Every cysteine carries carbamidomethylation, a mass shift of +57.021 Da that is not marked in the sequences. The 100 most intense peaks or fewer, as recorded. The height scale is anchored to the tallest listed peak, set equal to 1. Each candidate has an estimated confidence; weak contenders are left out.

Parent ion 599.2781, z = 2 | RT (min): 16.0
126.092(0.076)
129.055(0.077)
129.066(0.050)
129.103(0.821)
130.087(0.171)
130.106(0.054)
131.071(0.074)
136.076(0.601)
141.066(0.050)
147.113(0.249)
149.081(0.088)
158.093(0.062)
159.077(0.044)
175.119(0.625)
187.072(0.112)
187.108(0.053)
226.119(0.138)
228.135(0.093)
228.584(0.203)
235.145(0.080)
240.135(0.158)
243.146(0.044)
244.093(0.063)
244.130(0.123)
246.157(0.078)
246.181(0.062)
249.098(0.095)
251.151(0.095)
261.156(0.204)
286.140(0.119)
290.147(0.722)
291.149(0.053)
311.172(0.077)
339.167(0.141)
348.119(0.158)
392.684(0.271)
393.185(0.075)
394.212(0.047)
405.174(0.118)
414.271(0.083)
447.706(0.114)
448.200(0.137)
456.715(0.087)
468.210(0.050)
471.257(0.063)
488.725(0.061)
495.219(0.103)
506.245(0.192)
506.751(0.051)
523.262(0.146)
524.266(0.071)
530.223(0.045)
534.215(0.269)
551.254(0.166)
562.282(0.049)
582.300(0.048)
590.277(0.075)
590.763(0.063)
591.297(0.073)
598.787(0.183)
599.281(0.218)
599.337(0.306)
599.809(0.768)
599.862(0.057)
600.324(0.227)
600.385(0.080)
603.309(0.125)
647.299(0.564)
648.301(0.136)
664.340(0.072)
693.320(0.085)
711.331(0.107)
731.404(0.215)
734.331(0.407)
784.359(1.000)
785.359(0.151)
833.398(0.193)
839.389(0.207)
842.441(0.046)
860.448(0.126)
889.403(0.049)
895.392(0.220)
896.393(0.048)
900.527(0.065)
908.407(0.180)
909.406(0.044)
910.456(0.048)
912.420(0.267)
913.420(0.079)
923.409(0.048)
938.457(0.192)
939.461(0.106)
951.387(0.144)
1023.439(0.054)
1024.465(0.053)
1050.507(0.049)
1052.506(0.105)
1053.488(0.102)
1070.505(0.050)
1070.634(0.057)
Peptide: ADVQHLEDDR [99%]
PTMs: none | Elemental formula: C48H76N16O20 | Theoretical neutral mass: 1196.5422 Da | Explained intensity: 44% | Cleavages seen: 8 of 9 | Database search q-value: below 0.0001 | From protein: Centrosomal protein of 55 kDa (CEP55, Q53EZ4) | Protein's organism: Homo sapiens | Observed mass: 1196.542 Da
Assignments: 158.093 (y1-NH3) | 159.077 (a2) | 175.119 (y1) | 187.072 (b2) | 228.135 (int(VQ)) | 251.151 (int(HL)) | 286.140 (b3) | 290.147 (y2) | 291.149 (y2 isotope) | 392.684 (y6(2+)) | 393.185 (y6(2+) isotope) | 405.174 (y3) | 447.706 (y7-H2O(2+)) | 448.200 (y7-NH3(2+)) | 456.715 (y7(2+)) | 495.219 (int(HLED)) | 506.245 (y8(2+)) | 506.751 (y8(2+) isotope) | 523.262 (a5) | 524.266 (a5 isotope) | 534.215 (y4) | 551.254 (b5) | 590.277 (p-H2O(2+)) | 590.763 (p-NH3(2+)) | 599.281 (p(2+)) | 647.299 (y5) | 648.301 (y5 isotope) | 664.340 (b6) | 784.359 (y6) | 785.359 (y6 isotope) | 895.392 (y7-NH3) | 896.393 (y7-NH3 isotope) | 908.407 (b8) | 909.406 (b8 isotope) | 912.420 (y7) | 913.420 (y7 isotope) | 1023.439 (b9)

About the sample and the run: Taxonomy: Homo sapiens. The sample: material: stress granule immunoprecipitate; genotype: FUS wild type; treatment: anti-GFP pull-down (GFP-G3BP1); stress: sodium arsenite 0.5 mM. The peptides result from digestion with trypsin. Tandem mass spectra were obtained on Orbitrap Exploris 480 by means of HCD fragmentation.